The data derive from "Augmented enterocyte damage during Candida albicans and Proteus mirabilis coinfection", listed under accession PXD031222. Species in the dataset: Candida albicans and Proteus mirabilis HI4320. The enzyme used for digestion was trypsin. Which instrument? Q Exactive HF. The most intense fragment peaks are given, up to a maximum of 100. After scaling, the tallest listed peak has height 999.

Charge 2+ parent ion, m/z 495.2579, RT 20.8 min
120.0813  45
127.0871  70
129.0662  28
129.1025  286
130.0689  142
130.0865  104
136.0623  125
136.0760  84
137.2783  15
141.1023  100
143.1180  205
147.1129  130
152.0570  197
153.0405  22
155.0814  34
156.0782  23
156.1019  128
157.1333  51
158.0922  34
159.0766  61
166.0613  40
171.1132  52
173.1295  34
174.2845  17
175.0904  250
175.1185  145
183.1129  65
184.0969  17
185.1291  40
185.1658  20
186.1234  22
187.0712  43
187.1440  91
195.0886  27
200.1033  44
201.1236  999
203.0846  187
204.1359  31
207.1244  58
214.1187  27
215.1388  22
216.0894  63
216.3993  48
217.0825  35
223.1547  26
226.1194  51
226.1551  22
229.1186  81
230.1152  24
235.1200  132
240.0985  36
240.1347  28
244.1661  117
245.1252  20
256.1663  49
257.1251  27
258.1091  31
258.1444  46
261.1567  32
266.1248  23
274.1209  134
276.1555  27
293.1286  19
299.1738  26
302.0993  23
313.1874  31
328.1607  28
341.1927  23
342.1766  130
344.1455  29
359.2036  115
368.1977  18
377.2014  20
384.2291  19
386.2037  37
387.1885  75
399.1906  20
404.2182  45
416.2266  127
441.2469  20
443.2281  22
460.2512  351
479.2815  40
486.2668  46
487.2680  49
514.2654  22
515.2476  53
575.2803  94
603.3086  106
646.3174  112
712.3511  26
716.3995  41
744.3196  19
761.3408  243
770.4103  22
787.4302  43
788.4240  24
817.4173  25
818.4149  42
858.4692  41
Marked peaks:
- 147.1129: y1 +K
- 276.1555: y2 +E
- 404.2182: y3 +Q
- 603.3086: y5 +AQ
- 716.3995: y6 +L
- 787.4302: y7 +A
- 858.4692: y8 +A
- 203.0846: b2 +MA
- 274.1209: b3 +A
- 129.1025: y1-H2O
- 130.0865: y1-NH3
- 258.1444: y2-H2O
- 386.2037: y3-H2O
- 387.1885: y3-NH3
- 514.2654: y4-H2O
- 515.2476: y4-NH3
- 770.4103: y7-NH3
- 175.0904: a2
Candidates:
1) MAALAQQEK (confidence 99%)
Mods: none; Formula: C41H72N12O14S; Calculated mass: 988.5012 Da; Precursor error: +0.1 ppm; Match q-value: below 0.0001; Protein match: tRNA (cytidine/uridine-2'-O-)-methyltransferase TrmJ (trmJ, B4EZV0); Position in protein: 158-166; Organism: Proteus mirabilis; Precursor neutral mass: 988.501 Da; Order taken from the database: A5-Q6
Further peaks fit a co-eluting peptide: DIDADTPSR, charge 2, m/z 495.23; its peaks: y1 175.1185, b2 229.1186, b3 344.1455, y3 359.2036, y4 460.2512, y5 575.2803, y6 646.3174, y7 761.3408